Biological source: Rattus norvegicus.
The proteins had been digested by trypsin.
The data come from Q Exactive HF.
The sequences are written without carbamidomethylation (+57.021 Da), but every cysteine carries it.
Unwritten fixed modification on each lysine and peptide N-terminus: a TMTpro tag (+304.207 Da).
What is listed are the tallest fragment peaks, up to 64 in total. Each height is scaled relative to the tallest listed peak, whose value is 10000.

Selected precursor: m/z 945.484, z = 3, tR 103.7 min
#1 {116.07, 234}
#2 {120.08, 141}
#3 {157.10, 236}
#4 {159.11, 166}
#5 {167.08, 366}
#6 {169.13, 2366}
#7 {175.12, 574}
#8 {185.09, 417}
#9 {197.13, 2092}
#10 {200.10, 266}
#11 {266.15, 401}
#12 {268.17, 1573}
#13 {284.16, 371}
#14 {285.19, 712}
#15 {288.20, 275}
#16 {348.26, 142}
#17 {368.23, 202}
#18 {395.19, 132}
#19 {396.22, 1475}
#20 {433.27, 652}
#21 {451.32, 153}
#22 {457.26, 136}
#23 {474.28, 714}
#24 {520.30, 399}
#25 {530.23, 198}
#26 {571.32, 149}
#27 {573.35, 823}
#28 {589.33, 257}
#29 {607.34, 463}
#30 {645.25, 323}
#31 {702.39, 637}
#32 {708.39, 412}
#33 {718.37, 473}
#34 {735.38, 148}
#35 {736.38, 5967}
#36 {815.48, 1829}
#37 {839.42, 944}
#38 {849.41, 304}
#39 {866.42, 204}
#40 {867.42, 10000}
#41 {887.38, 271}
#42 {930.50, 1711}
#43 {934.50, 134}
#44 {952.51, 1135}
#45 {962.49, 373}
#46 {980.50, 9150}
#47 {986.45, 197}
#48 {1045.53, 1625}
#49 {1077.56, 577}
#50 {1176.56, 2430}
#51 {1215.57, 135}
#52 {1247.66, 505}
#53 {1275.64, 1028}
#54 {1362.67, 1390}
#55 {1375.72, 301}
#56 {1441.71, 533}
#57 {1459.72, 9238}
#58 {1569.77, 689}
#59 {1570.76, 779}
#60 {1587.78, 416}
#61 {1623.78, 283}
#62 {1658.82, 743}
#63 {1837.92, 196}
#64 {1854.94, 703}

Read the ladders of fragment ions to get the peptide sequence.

The precursor appears at m/z 945.484 with charge 3+; its neutral mass is 2833.430 Da.

Take water plus a proton (19.018) as the start and read the y series from the C-terminus:
y1 175.12: +156.10 = R
y2 288.20: +113.08 = L/I
y3 474.28: +186.08 = W
y4 573.35: +99.07 = V
y5 702.39: +129.04 = E
y6 815.48: +113.09 = L/I
y7 930.50: +115.02 = D
y8 1045.53: +115.03 = D
y9 1176.56: +131.03 = M
y10 1275.64: +99.08 = V
y11 1362.67: +87.03 = S
y12 1459.72: +97.05 = P
y13 1587.78: +128.06 = Q
y14 1658.82: +71.04 = A
y16 1854.94: +196.12 = a gap consistent with P + V
Last y ion to MH+: 979.50 = unidentified residues

Beginning at a proton (1.007), read the b ions from the N-terminus:
b1 433.27: +432.26 = Q with the terminal +304.21
b2 520.30: +87.03 = S
b3 607.34: +87.04 = S
b4 736.38: +129.04 = E
b5 867.42: +131.04 = M
b6 980.50: +113.08 = L/I
b7 1077.56: +97.06 = P
b9 1247.66: +170.10 = a gap consistent with A + V, or G + L/I
b10 1375.72: +128.06 = Q

Given the precursor mass, the b ion at 1077.56 and the y ion at 1658.82 break bonds that are 99.06 apart: V

QSSEMIPVAQPSVMDDIEVWLR matches; calculated mass 2833.431 Da. The masses do not tell L from I, so that choice is not read from the ladders.

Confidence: confident
Peak assignments: int. PS-CO 157.10 | int. PS-H2O 167.08 | int. PV-CO 169.13 | y1 175.12 | int. PS 185.09 | int. PV 197.13 | int. AQ 200.10 | int. PSV-H2O 266.15 | int. PVA 268.17 | int. PSV 284.16 | y2 288.20 | int. PVAQ 396.22 | b1 433.27 | y3-NH3 457.26 | y3 474.28 | b2 520.30 | int. PSVMD 530.23 | y4 573.35 | b3-H2O 589.33 | b3 607.34 | int. PSVMDD 645.25 | y5 702.39 | a4 708.39 | b4-H2O 718.37 | b4 736.38 | y6 815.48 | a5 839.42 | b5-H2O 849.41 | b5 867.42 | y7 930.50 | a6 952.51 | b6-H2O 962.49 | b6 980.50 | y8 1045.53 | b7 1077.56 | y9 1176.56 | b9 1247.66 | y10 1275.64 | y11 1362.67 | b10 1375.72 | y12-H2O 1441.71 | y12 1459.72 | y13-H2O 1569.77 | y13-NH3 1570.76 | y13 1587.78 | y14 1658.82 | y16-NH3 1837.92 | y16 1854.94